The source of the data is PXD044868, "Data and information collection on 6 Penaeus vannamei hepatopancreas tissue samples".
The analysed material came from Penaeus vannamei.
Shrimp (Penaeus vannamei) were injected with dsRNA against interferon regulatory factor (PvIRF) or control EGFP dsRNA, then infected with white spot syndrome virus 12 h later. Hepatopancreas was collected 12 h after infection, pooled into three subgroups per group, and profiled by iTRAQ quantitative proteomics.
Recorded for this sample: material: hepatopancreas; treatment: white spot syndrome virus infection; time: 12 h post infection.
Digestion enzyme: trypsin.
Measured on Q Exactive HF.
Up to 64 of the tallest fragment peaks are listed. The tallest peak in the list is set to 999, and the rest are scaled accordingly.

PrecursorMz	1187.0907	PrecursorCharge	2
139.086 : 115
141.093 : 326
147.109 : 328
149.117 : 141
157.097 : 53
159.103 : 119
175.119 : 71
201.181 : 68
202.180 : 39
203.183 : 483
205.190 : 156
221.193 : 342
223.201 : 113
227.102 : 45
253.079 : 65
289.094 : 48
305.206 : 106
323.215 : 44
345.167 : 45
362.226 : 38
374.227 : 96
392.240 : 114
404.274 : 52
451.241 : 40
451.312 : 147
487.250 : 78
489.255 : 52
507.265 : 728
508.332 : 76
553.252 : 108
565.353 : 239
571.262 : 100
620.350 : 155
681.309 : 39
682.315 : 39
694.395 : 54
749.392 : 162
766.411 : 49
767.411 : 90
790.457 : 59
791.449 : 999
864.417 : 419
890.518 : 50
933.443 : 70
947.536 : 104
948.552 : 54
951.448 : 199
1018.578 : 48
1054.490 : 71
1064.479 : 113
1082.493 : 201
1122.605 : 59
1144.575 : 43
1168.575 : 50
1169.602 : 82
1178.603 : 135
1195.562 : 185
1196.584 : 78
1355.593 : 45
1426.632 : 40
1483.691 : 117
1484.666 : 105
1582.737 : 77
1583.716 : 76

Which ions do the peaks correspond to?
[(451.312, "y1 +K(+304.21)"), (508.332, "y2 +G"), (565.353, "y3 +G"), (694.395, "y4 +E"), (791.449, "y5 +P"), (890.518, "y6 +V"), (947.536, "y7 +G"), (1018.578, "y8 +A"), (1178.603, "y9 +C(+57.02)"), (392.240, "b1 +(+304.21)-S"), (507.265, "b2 +D"), (620.350, "b3 +I"), (749.392, "b4 +E"), (864.417, "b5 +D"), (951.448, "b6 +S"), (1082.493, "b7 +M"), (1195.562, "b8 +I"), (1355.593, "b9 +C(+57.02)"), (1426.632, "b10 +A"), (1582.737, "b12 +GV"), (489.255, "b2-H2O"), (933.443, "b6-H2O"), (1064.479, "b7-H2O"), (1054.490, "a7"), (157.097, "GV internal"), (227.102, "PE internal"), (289.094, "C(+57.02)AG internal")]

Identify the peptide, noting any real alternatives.
(+304.21)-SDIEDSMIC(+57.02)AGVPEGGK(+304.21) (firm, 99%)

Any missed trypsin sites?
The peptide contains none.

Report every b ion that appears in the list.
b1, b2, b3, b4, b5, b6, b7, b8, b9, b10 and b12.

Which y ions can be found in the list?
y1, y2, y3, y4, y5, y6, y7, y8 and y9.

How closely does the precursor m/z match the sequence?
The calculated m/z is 1187.0979, so the error is -6.1 ppm.